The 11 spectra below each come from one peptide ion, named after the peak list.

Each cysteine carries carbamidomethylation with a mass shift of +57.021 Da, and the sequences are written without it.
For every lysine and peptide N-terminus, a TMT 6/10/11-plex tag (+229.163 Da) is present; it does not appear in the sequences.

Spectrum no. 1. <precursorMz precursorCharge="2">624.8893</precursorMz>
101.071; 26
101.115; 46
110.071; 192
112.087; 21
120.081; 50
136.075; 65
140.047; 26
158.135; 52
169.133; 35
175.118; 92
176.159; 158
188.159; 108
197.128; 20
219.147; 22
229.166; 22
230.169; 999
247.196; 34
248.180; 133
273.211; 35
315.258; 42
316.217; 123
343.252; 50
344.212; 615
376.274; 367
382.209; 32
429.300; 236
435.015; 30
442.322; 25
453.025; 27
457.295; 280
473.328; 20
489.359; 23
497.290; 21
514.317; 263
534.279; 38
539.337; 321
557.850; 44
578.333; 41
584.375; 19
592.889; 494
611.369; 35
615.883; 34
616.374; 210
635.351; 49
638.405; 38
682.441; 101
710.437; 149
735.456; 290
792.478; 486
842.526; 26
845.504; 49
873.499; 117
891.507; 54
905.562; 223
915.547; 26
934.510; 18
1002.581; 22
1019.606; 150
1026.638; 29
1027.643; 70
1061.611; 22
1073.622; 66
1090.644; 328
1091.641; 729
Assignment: NLGPVYK
How sure: 99%
Calculated monoisotopic mass: 1247.7644 Da | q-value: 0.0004 | Protein: Polycystic kidney disease protein 1-like 2 (NEMVEDRAFT_v1g23673, A7S4T5) | Position in protein: 181-187 | Organism: Nematostella vectensis
What each peak is: 376.274 y1+ +K, 539.337 y2+ +Y, 638.405 y3+ +V, 735.456 y4+ +P, 792.478 y5+ +G, 905.562 y6+ +L, 344.212 b1+ +N, 457.295 b2+ +L, 514.317 b3+ +G, 611.369 b4+ +P, 710.437 b5+ +V, 873.499 b6+ +Y, 497.290 b3-NH3+, 316.217 a1+, 429.300 a2+, 682.441 a5+, 845.504 a6+, 615.883 precursor-H2O++, 616.374 precursor-NH3++, 169.133 int PV-CO, 197.128 int PV, 136.075 imm Y, 230.169 whole tag

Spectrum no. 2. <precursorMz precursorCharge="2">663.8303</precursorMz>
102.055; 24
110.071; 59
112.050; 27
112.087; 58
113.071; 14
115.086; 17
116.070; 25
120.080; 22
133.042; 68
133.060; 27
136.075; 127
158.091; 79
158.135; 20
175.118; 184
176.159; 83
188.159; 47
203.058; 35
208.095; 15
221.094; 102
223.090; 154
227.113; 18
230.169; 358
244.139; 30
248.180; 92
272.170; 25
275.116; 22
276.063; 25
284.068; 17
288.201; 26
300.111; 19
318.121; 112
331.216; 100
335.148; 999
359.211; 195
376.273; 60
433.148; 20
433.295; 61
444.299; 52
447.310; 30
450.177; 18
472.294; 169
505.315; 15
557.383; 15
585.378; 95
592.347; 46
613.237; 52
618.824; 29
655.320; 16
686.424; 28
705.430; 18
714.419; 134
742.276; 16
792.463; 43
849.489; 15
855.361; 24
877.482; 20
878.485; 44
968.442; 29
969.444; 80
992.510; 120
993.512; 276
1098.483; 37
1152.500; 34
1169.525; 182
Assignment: ELLEYDCR
How sure: 99%
Calculated monoisotopic mass: 1325.6488 Da | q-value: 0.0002 | Protein: E3 ubiquitin-protein ligase UBR4 (NEMVEDRAFT_v1g183554, A7RYW5) | Position in protein: 836-843 | Organism: Nematostella vectensis
What each peak is: 175.118 y1+ +R, 335.148 y2+ +C, 450.177 y3+ +D, 613.237 y4+ +Y, 742.276 y5+ +E, 855.361 y6+ +L, 968.442 y7+ +L, 359.211 b1+ +E, 472.294 b2+ +L, 585.378 b3+ +L, 714.419 b4+ +E, 877.482 b5+ +Y, 992.510 b6+ +D, 158.091 y1-NH3+, 318.121 y2-NH3+, 433.148 y3-NH3+, 331.216 a1+, 444.299 a2+, 557.383 a3+, 686.424 a4+, 849.489 a5+, 655.320 precursor-NH3++, 276.063 int DC, 102.055 imm E, 112.087 imm R-NH3, 133.042 imm C(cam), 136.075 imm Y, 230.169 whole tag

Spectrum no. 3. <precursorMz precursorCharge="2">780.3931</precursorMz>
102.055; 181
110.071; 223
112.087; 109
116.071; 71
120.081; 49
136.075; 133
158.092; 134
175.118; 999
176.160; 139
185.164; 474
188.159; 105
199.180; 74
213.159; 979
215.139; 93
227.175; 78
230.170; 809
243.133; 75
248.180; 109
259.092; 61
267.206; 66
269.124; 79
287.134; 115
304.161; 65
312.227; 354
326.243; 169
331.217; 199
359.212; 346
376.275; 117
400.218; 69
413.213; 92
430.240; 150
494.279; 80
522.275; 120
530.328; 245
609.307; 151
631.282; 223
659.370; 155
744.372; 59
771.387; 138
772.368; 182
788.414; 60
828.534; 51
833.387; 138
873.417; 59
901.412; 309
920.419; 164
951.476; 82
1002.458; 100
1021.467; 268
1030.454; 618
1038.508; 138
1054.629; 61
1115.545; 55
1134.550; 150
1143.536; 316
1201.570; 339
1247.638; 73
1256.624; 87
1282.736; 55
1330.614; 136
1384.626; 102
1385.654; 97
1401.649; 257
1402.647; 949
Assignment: EYSYEELLER
How sure: 99%
Calculated monoisotopic mass: 1558.7718 Da | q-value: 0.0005 | Protein: Eukaryotic translation initiation factor 2 subunit 2 (NEMVEDRAFT_v1g229337, A7S3Z5) | Position in protein: 61-70 | Organism: Nematostella vectensis
What each peak is: 175.118 y1+ +R, 304.161 y2+ +E, 530.328 y4+ +LL, 659.370 y5+ +E, 788.414 y6+ +E, 951.476 y7+ +Y, 1038.508 y8+ +S, 1201.570 y9+ +Y, 359.212 b1+ +E, 522.275 b2+ +Y, 609.307 b3+ +S, 772.368 b4+ +Y, 901.412 b5+ +E, 1030.454 b6+ +E, 1143.536 b7+ +L, 1256.624 b8+ +L, 1385.654 b9+ +E, 158.092 y1-NH3+, 287.134 y2-NH3+, 400.218 y3-NH3+, 331.217 a1+, 494.279 a2+, 744.372 a4+, 873.417 a5+, 1002.458 a6+, 1115.545 a7+, 771.387 precursor-H2O++, 199.180 int LL-CO, 215.139 int EL-CO, 227.175 int LL, 243.133 int EL, 259.092 int EE, 102.055 imm E, 112.087 imm R-NH3, 136.075 imm Y, 230.170 whole tag

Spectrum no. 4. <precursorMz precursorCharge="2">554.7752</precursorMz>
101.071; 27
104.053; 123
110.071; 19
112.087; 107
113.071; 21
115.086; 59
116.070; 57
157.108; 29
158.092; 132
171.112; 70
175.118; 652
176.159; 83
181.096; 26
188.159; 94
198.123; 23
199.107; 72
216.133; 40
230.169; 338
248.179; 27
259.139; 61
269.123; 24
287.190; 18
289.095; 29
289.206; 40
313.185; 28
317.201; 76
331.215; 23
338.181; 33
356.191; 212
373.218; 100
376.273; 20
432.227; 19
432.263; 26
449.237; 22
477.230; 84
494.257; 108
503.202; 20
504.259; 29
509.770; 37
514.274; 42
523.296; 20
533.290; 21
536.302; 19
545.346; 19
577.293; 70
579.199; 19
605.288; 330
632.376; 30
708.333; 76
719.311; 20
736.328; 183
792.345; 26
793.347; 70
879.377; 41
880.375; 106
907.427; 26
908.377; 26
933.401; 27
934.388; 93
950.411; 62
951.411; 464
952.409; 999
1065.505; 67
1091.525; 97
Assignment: SCQMPTR
How sure: 95%
Calculated monoisotopic mass: 1107.5368 Da | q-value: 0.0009 | Protein: ZU5 domain-containing protein (NEMVEDRAFT_v1g92223, A7RSW5) | Position in protein: 45-51 | Organism: Nematostella vectensis
What each peak is: 175.118 y1+ +R, 373.218 y3+ +PT, 504.259 y4+ +M, 792.345 y6+ +CQ, 317.201 b1+ +S, 477.230 b2+ +C, 605.288 b3+ +Q, 736.328 b4+ +M, 157.108 y1-H2O+, 158.092 y1-NH3+, 259.139 y2-NH3+, 356.191 y3-NH3+, 289.206 a1+, 449.237 a2+, 577.293 a3+, 708.333 a4+, 101.071 imm Q, 104.053 imm M, 112.087 imm R-NH3, 230.169 whole tag

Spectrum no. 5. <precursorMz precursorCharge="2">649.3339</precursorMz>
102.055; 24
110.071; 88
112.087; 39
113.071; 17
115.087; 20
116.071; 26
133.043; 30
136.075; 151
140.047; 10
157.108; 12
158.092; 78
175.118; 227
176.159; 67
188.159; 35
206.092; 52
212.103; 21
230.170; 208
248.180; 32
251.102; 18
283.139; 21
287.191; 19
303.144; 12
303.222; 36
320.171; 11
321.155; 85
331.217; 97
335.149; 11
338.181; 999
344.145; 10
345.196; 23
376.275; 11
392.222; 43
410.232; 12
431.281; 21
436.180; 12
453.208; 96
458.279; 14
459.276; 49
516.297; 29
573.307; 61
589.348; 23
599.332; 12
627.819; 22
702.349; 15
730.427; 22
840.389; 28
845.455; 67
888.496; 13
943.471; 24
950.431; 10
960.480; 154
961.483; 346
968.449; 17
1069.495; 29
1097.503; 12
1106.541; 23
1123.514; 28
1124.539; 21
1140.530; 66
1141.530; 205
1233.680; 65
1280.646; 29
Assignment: TQGTLDDYR
How sure: 99%
Calculated monoisotopic mass: 1296.6513 Da | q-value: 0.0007 | Protein: Uncharacterized protein (NEMVEDRAFT_v1g233708, A7SXU0) | Position in protein: 271-279 | Organism: Nematostella vectensis
What each peak is: 175.118 y1+ +R, 338.181 y2+ +Y, 453.208 y3+ +D, 331.217 b1+ +T, 459.276 b2+ +Q, 516.297 b3+ +G, 730.427 b5+ +TL, 845.455 b6+ +D, 960.480 b7+ +D, 157.108 y1-H2O+, 158.092 y1-NH3+, 320.171 y2-H2O+, 321.155 y2-NH3+, 436.180 y3-NH3+, 599.332 b4-H2O+, 303.222 a1+, 431.281 a2+, 344.145 int LDD, 112.087 imm R-NH3, 136.075 imm Y, 230.170 whole tag

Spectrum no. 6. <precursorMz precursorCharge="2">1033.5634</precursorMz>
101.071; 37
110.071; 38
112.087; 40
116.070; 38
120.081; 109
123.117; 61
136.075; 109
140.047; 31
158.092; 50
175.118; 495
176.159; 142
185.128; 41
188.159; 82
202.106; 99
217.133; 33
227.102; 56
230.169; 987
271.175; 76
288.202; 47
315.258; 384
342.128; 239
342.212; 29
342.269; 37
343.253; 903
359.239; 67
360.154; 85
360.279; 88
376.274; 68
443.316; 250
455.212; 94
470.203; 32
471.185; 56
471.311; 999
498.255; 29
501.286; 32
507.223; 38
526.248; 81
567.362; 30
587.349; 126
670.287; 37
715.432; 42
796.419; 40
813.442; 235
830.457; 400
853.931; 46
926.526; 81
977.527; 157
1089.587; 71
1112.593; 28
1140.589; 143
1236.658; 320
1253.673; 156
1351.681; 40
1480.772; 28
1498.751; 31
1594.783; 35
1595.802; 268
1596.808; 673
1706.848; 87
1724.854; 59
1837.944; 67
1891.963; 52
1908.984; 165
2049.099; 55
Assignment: LQPFDFYLPEDLAIR
How sure: 99%
Calculated monoisotopic mass: 2065.1087 Da | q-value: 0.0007 | Protein: RUN domain-containing protein (NEMVEDRAFT_v1g85398, A7RKZ4) | Position in protein: 350-364 | Organism: Nematostella vectensis
What each peak is: 175.118 y1+ +R, 288.202 y2+ +I, 359.239 y3+ +A, 587.349 y5+ +DL, 813.442 y7+ +PE, 926.526 y8+ +L, 1089.587 y9+ +Y, 1236.658 y10+ +F, 1351.681 y11+ +D, 1498.751 y12+ +F, 1595.802 y13+ +P, 343.253 b1+ +L, 471.311 b2+ +Q, 715.432 b4+ +PF, 830.457 b5+ +D, 977.527 b6+ +F, 1140.589 b7+ +Y, 1253.673 b8+ +L, 1594.783 b11+ +PED, 158.092 y1-NH3+, 271.175 y2-NH3+, 342.212 y3-NH3+, 796.419 y7-NH3+, 1706.848 y14-NH3+, 315.258 a1+, 443.316 a2+, 1112.593 a7+, 185.128 int LA, 227.102 int PE, 342.128 int PED, 360.154 int PFD, 455.212 int LPED, 507.223 int PFDF, 526.248 int PEDLA, 670.287 int PFDFY, 101.071 imm Q, 112.087 imm R-NH3, 120.081 imm F, 136.075 imm Y, 230.169 whole tag

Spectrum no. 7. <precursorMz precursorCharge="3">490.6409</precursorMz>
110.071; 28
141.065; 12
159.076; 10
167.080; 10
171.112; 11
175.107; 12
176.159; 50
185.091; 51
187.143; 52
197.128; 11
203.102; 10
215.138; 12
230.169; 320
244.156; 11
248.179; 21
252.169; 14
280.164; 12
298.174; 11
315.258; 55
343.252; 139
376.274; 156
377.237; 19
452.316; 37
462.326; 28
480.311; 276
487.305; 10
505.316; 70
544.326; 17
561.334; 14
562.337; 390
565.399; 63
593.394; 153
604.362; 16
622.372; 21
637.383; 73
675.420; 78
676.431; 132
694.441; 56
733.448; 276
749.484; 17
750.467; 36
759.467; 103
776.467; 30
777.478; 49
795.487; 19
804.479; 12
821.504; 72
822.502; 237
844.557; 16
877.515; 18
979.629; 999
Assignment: HILTTLGEK
How sure: 98%
Calculated monoisotopic mass: 1468.9019 Da | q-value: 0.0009 | Protein: EF-hand domain-containing protein (NEMVEDRAFT_v1g189473, A7SG62) | Position in protein: 110-118 | Organism: Nematostella vectensis
What each peak is: 376.274 y1+ +K, 505.316 y2+ +E, 562.337 y3+ +G, 675.420 y4+ +L, 776.467 y5+ +T, 877.515 y6+ +T, 480.311 b2+ +HI, 593.394 b3+ +L, 694.441 b4+ +T, 795.487 b5+ +T, 487.305 y2-H2O+, 244.156 y2-H2O++, 544.326 y3-H2O+, 676.431 b4-H2O+, 777.478 b5-H2O+, 452.316 a2+, 565.399 a3+, 110.071 imm H, 230.169 whole tag

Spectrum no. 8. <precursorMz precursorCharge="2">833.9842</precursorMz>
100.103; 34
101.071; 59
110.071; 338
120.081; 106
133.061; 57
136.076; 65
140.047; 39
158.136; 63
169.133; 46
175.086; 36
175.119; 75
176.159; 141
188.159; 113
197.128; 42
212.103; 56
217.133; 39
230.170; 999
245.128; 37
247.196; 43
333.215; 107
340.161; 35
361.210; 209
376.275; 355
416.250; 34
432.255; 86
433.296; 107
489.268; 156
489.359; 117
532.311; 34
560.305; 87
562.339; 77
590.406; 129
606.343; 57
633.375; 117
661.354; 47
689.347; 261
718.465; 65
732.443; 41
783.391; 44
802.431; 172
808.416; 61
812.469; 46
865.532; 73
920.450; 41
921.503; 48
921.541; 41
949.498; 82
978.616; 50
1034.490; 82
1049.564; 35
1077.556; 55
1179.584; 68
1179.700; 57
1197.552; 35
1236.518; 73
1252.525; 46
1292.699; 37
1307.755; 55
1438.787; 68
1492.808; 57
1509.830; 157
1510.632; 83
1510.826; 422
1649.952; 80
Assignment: MQAELFQTLK
How sure: 99%
Calculated monoisotopic mass: 1665.9530 Da | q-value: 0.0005
What each peak is: 376.275 y1+ +K, 489.359 y2+ +L, 590.406 y3+ +T, 718.465 y4+ +Q, 865.532 y5+ +F, 978.616 y6+ +L, 361.210 b1+ +M, 489.268 b2+ +Q, 560.305 b3+ +A, 689.347 b4+ +E, 802.431 b5+ +L, 949.498 b6+ +F, 1077.556 b7+ +Q, 333.215 a1+, 532.311 a3+, 661.354 a4+, 921.503 a6+, 1049.564 a7+, 101.071 imm Q, 120.081 imm F, 230.170 whole tag

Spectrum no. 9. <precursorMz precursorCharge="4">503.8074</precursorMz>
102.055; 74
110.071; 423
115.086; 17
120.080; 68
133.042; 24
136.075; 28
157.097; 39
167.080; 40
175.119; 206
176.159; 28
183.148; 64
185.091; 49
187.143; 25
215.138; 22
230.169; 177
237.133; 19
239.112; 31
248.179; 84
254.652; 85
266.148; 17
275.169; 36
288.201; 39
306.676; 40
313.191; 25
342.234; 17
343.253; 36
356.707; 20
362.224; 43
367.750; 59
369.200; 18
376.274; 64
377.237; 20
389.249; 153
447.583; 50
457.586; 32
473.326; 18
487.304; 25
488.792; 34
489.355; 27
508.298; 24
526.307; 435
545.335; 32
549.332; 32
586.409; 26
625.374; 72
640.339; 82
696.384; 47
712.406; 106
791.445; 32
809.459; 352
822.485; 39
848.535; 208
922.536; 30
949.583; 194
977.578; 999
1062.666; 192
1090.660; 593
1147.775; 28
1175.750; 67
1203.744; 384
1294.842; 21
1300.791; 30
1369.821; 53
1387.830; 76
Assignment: FKNELLPSVHTLR
How sure: 99%
Calculated monoisotopic mass: 2011.1984 Da | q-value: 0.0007
What each peak is: 175.119 y1+ +R, 288.201 y2+ +L, 389.249 y3+ +T, 526.307 y4+ +H, 625.374 y5+ +V, 313.191 y5++, 712.406 y6+ +S, 356.707 y6++, 809.459 y7+ +P, 922.536 y8+ +L, 377.237 b1+ +F, 367.750 b2++ +K, 848.535 b3+ +N, 977.578 b4+ +E, 1090.660 b5+ +L, 1203.744 b6+ +L, 1300.791 b7+ +P, 1387.830 b8+ +S, 508.298 y4-H2O+, 254.652 y4-H2O++, 791.445 y7-H2O+, 1369.821 b8-H2O+, 949.583 a4+, 1062.666 a5+, 1175.750 a6+, 157.097 int PS-CO, 167.080 int PS-H2O, 185.091 int PS, 187.143 int TL-CO, 215.138 int TL, 237.133 int VH, 239.112 int HT, 102.055 imm E, 110.071 imm H, 120.080 imm F, 230.169 whole tag

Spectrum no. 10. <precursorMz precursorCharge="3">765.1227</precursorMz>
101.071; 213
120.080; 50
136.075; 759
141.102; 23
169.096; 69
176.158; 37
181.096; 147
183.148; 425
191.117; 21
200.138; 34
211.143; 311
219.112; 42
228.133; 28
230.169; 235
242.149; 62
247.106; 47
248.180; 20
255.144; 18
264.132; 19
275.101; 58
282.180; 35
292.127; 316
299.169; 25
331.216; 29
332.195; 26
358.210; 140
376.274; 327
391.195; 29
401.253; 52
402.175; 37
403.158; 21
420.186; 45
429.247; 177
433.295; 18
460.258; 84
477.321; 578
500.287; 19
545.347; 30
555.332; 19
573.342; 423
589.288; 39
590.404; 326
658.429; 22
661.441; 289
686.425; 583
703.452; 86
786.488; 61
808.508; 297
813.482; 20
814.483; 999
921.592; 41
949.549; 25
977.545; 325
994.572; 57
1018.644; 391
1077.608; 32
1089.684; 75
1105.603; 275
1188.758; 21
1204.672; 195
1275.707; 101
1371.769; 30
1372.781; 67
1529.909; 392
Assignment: ETLLQYQVAPIFAITK
How sure: 99%
Calculated monoisotopic mass: 2292.3499 Da | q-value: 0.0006 | Protein: Integrin beta (NEMVEDRAFT_v1g80868, A7RGD5) | Position in protein: 295-310 | Organism: Nematostella vectensis
What each peak is: 376.274 y1+ +K, 477.321 y2+ +T, 590.404 y3+ +I, 661.441 y4+ +A, 808.508 y5+ +F, 921.592 y6+ +I, 1018.644 y7+ +P, 1089.684 y8+ +A, 545.347 y8++, 1188.758 y9+ +V, 460.258 b2+ +ET, 573.342 b3+ +L, 686.425 b4+ +L, 814.483 b5+ +Q, 977.545 b6+ +Y, 1105.603 b7+ +Q, 1204.672 b8+ +V, 1275.707 b9+ +A, 555.332 b3-H2O+, 331.216 a1+, 658.429 a4+, 786.488 a5+, 949.549 a6+, 1077.608 a7+, 141.102 int AP-CO, 169.096 int AP, 183.148 int PI-CO, 191.117 int FA-CO, 200.138 int QV-CO, 211.143 int PI, 219.112 int FA, 228.133 int QV, 242.149 int LQ, 264.132 int QY-CO, 282.180 int API, 292.127 int QY, 299.169 int QVA, 332.195 int IFA, 358.210 int PIF, 391.195 int YQV, 420.186 int QYQ, 429.247 int APIF, 101.071 imm Q, 120.080 imm F, 136.075 imm Y, 230.169 whole tag

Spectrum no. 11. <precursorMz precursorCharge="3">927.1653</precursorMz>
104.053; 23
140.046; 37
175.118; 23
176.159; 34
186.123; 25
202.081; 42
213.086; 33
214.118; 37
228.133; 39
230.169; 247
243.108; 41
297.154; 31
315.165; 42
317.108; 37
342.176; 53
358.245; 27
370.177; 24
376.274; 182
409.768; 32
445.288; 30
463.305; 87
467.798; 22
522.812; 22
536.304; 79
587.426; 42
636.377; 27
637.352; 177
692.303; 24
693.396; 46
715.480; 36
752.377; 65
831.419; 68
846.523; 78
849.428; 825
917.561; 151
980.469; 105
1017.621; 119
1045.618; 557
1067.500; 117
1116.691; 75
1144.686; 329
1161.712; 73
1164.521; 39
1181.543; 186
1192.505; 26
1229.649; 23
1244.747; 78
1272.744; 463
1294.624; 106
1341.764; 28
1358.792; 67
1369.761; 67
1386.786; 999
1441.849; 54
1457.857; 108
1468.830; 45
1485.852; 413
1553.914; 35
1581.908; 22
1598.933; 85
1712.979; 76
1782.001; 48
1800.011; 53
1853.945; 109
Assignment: KQMAQVQNVINSMPDTCK
How sure: 99%
Calculated monoisotopic mass: 2778.4799 Da | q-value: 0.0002 | Protein: Laminin subunit gamma-1 (NEMVEDRAFT_v1g119462, A7SIF3) | Position in protein: 1559-1576 | Organism: Nematostella vectensis
What each peak is: 376.274 y1+ +K, 536.304 y2+ +C, 637.352 y3+ +T, 752.377 y4+ +D, 849.428 y5+ +P, 980.469 y6+ +M, 1067.500 y7+ +S, 1181.543 y8+ +N, 1294.624 y9+ +I, 587.426 b1+ +K, 715.480 b2+ +Q, 358.245 b2++, 846.523 b3+ +M, 917.561 b4+ +A, 1045.618 b5+ +Q, 1144.686 b6+ +V, 1272.744 b7+ +Q, 1386.786 b8+ +N, 1485.852 b9+ +V, 1598.933 b10+ +I, 1712.979 b11+ +N, 1800.011 b12+ +S, 831.419 y5-H2O+, 1164.521 y8-NH3+, 1369.761 b8-NH3+, 1468.830 b9-NH3+, 1581.908 b10-NH3+, 1782.001 b12-H2O+, 1017.621 a5+, 1116.691 a6+, 1244.747 a7+, 1358.792 a8+, 1457.857 a9+, 186.123 int NV-CO, 202.081 int NS, 213.086 int PD, 214.118 int NV, 228.133 int QV, 243.108 int QN, 297.154 int INS-H2O, 315.165 int INS, 342.176 int VQN, 104.053 imm M, 230.169 whole tag

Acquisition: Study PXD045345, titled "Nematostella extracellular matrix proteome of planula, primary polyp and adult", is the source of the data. This one is from Nematostella vectensis. Digestion of the proteins employed trypsin. Measurements were performed with Q Exactive as the instrument.